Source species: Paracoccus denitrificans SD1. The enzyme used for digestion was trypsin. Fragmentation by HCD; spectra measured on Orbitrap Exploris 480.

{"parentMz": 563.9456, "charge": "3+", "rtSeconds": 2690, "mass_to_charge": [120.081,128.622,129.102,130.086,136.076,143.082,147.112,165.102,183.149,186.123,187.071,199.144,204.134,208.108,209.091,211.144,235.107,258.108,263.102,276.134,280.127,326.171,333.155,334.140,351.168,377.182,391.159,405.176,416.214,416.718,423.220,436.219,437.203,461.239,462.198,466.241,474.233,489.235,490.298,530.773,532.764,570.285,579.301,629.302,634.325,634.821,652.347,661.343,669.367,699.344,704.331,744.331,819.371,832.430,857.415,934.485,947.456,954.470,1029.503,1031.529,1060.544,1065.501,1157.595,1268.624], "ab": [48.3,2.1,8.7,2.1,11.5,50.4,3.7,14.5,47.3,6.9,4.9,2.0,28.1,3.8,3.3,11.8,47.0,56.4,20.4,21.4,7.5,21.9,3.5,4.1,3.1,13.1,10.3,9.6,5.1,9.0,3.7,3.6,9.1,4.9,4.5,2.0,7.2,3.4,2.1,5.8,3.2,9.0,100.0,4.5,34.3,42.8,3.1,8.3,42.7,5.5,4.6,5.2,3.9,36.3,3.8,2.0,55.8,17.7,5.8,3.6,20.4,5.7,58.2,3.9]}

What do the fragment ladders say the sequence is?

Precursor m/z 563.9456, charge 3+, neutral mass 1688.815 Da.

y-ion ladder, read starting at the C-terminus, from H2O plus a proton (19.018):
y1 147.112: +128.094 = K
y2 204.134: +57.022 = G
y4 416.214: +212.080 = a gap (could be D + P, in either order)
y6 669.367: +253.153 = a gap (could be P + R, in either order)
y7 832.430: +163.063 = Y
y8 947.456: +115.026 = D
y9 1060.544: +113.088 = L/I
y10 1157.595: +97.051 = P
Mass difference, last y ion to MH+: 532.23 = a gap that this step does not resolve

We read the b series from the N-terminus, starting from a proton (1.007):
b2 143.082: +142.075 = a mass that would fit A + A
b3 258.108: +115.026 = D
b4 405.176: +147.068 = F

b 405.176 plus y 1157.595 differs from the neutral mass plus two protons by 128.06 = Q

Result: {142.075}DFQPLDY{253.153}{212.080}GK, incomplete where a mass is shown. I and L are not distinguished.

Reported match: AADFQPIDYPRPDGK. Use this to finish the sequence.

142.075: AA, 142.074 by calculation
253.153: PR, 253.154 by calculation
212.080: PD, 212.080 by calculation
The peptide's calculated mass is 1688.816 Da.

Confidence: high, 99%
Peak identities:
  120.081 immonium F
  129.102 y1-H2O
  130.086 y1-NH3
  136.076 immonium Y
  143.082 b2
  147.112 y1
  183.149 PI-CO internal
  186.123 y2-H2O
  187.071 AD internal
  204.134 y2
  211.144 PI internal
  235.107 DF-CO internal
  258.108 b3
  263.102 DF internal
  276.134 FQ internal
  326.171 PID internal
  334.140 ADF internal
  377.182 a4
  391.159 DFQ internal
  405.176 b4
  416.214 y4
  416.718 y7²⁺
  462.198 ADFQ internal
  466.241 PRPD internal
  474.233 y8²⁺
  489.235 PIDY internal
  530.773 y9²⁺
  579.301 y10²⁺
  629.302 b11-NH3²⁺
  634.325 y11-H2O²⁺
  634.821 y11-NH3²⁺
  652.347 y6-NH3
  669.367 y6
  832.430 y7
  947.456 y8
  1060.544 y9
  1157.595 y10
  1268.624 y11-NH3